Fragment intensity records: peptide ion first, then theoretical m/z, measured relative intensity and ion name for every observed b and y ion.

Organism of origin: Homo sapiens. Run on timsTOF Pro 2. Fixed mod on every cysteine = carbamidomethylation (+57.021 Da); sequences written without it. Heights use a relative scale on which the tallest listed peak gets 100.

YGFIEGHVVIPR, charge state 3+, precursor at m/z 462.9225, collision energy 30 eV
272.172 (26) [y2] 292.200 (51) [y5^2+]
360.729 (31) [y6^2+] 368.160 (20) [b3]
385.256 (23) [y3] 389.240 (71) [y7^2+]
453.761 (61) [y8^2+] 484.324 (70) [y4]
510.303 (48) [y9^2+] 583.393 (100) [y5]
583.838 (2) [y10^2+] 612.348 (60) [y11^2+]
720.452 (43) [y6] 777.473 (58) [y7]
804.367 (12) [b7] 906.516 (51) [y8]
1019.600 (12) [y9] 1166.668 (24) [y10]

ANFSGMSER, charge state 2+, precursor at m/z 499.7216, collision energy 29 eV
391.194 (50) [y3] 522.234 (48) [y4]
579.255 (57) [y5] 666.288 (100) [y6]
813.356 (61) [y7] 927.399 (63) [y8]

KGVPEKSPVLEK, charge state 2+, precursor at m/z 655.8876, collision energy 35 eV
285.192 (76) [b3] 382.245 (69) [b4]
511.287 (77) [b5] 585.361 (98) [y5]
639.382 (73) [b6] 800.488 (79) [y7]
929.530 (82) [y8] 1026.583 (100) [y9]
1035.620 (57) [b10] 1125.651 (89) [y10]
1164.662 (48) [b11]

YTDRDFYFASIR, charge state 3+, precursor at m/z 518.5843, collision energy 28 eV
375.235 (11) [y3] 446.272 (40) [y4]
593.341 (100) [y5] 645.317 (39) [y10^2+]
651.273 (23) [b5] 695.841 (52) [y11^2+]
756.404 (37) [y6] 798.342 (46) [b6]
961.405 (6) [b7] 1108.473 (18) [b8]

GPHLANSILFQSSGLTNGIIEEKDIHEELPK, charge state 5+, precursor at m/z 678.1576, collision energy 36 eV
244.166 (44) [y2] 405.224 (56) [b4]
433.243 (100) [y7^2+] 486.292 (44) [y4]
590.305 (4) [b6] 615.335 (25) [y5]
677.337 (55) [b7] 683.846 (77) [y11^2+]
740.388 (29) [y12^2+] 790.421 (16) [b8]
812.428 (44) [b16^2+] 903.505 (22) [b9]
932.986 (78) [y16^2+] 989.528 (62) [y17^2+]
1018.039 (63) [y18^2+] 1050.573 (23) [b10]
1061.555 (31) [y19^2+] 1108.600 (37) [y9]

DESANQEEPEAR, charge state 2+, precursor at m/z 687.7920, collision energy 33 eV
332.109 (55) [b3] 472.251 (100) [y4]
601.294 (49) [y5] 645.247 (25) [b6]
730.337 (44) [y6] 774.290 (22) [b7]
858.395 (49) [y7] 903.333 (59) [b8]
972.438 (25) [y8] 1043.475 (12) [y9]
1130.507 (30) [y10]

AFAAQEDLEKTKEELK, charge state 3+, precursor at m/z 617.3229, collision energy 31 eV
290.150 (53) [b3] 361.187 (49) [b4]
616.840 (46) [y10^2+] 681.362 (49) [y11^2+]
745.391 (84) [y12^2+] 747.425 (17) [y6]
780.909 (100) [y13^2+] 816.428 (39) [y14^2+]
875.520 (44) [y7] 889.962 (46) [y15^2+]
1232.673 (37) [y10]

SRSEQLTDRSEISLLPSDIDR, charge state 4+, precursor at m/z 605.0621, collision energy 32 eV
351.674 (87) [y6^2+] 518.257 (46) [y4]
588.274 (71) [b5] 605.289 (69) [y5]
701.850 (59) [b12^2+] 702.342 (100) [y6]
745.366 (50) [b13^2+] 801.908 (51) [b14^2+]
858.450 (71) [b15^2+] 858.942 (52) [y15^2+]
915.484 (46) [y16^2+]

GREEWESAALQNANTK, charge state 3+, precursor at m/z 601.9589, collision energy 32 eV
547.283 (46) [y5] 658.294 (40) [b5]
675.342 (65) [y6] 787.337 (46) [b6]
788.426 (74) [y7] 859.463 (44) [y8]
945.406 (49) [b8] 1016.443 (100) [b9]
1017.532 (44) [y10]

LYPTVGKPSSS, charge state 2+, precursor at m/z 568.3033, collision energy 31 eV
277.155 (43) [b2] 505.262 (40) [y5]
562.283 (41) [y6] 574.324 (25) [b5]
661.352 (73) [y7] 762.399 (41) [y8]
859.452 (100) [y9]

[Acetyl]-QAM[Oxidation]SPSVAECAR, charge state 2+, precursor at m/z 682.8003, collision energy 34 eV
535.229 (49) [y4] 606.266 (100) [y5]
660.266 (98) [b6] 705.335 (82) [y6]
759.334 (70) [b7] 830.371 (52) [b8]

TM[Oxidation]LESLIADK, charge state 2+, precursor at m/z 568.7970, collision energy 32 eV
362.174 (100) [b3] 559.345 (84) [y5]
646.377 (51) [y6] 775.420 (39) [y7]
888.504 (22) [y8] 1035.539 (27) [y9]